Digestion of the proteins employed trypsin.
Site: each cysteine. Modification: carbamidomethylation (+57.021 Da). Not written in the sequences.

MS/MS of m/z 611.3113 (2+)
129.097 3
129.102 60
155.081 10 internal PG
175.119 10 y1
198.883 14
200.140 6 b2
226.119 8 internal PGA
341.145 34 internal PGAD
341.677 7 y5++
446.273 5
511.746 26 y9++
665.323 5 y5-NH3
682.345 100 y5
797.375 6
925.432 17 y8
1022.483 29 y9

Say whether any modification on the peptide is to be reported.
No modification to report.

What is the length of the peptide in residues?
Length: 11 residues.

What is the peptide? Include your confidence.
AKPGADPCLHR, 99%

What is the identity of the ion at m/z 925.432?
m/z 925.432, ion y8, the last 8 residues (GADPCLHR), charge 1+.

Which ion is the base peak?
For m/z 682.345, the assignment is y5: the last 5 residues (PCLHR), charge 1+.